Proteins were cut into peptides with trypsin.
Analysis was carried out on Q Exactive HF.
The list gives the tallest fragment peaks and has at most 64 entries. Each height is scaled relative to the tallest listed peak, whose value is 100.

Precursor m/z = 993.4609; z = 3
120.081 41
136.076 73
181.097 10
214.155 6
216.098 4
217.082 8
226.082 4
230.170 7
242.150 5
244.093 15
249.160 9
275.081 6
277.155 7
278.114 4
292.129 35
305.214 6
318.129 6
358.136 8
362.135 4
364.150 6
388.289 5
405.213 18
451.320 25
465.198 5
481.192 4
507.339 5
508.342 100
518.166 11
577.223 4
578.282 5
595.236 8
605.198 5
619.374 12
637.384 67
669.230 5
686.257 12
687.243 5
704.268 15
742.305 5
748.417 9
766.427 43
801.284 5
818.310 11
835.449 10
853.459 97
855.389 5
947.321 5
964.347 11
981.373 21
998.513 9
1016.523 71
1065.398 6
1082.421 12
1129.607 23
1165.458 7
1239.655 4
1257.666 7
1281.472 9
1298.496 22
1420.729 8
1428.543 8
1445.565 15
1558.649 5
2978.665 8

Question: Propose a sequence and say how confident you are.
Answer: NENC(+57.02)SVNYTTDFIYQLYSEEGK(+304.21) (prob. 99%)

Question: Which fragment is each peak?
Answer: 451.320 y1; 508.342 y2; 637.384 y3; 766.427 y4; 853.459 y5; 1016.523 y6; 1129.607 y7; 1257.666 y8; 1420.729 y9; 244.093 b2; 358.136 b3; 518.166 b4; 605.198 b5; 704.268 b6; 818.310 b7; 981.373 b8; 1082.421 b9; 1298.496 b11; 1445.565 b12; 1558.649 b13; 619.374 y3-H2O; 748.417 y4-H2O; 835.449 y5-H2O; 998.513 y6-H2O; 1239.655 y8-H2O; 226.082 b2-H2O; 686.257 b6-H2O; 687.243 b6-NH3; 801.284 b7-NH3; 964.347 b8-NH3; 1065.398 b9-NH3; 1165.458 b10-H2O; 1281.472 b11-NH3; 1428.543 b12-NH3; 216.098 a2; 214.155 internal QL-CO; 217.082 internal TD; 242.150 internal QL; 249.160 internal IY-CO; 275.081 internal NC(+57.02); 277.155 internal IY; 278.114 internal NY; 292.129 internal YQ; 318.129 internal TTD; 364.150 internal TDF; 405.213 internal IYQ; 465.198 internal TTDF; 481.192 internal YTTD; 120.081 imm. F; 136.076 imm. Y; 305.214 cleaved tag

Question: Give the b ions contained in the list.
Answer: b2, b3, b4, b5, b6, b7, b8, b9, b11, b12 and b13.

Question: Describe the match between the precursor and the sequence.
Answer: The m/z should be 993.4610 in theory, so the error is -0.1 ppm.

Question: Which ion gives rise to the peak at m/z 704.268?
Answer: m/z 704.268 is due to b6, that is, the first 6 residues (NENCSV), charge 1+.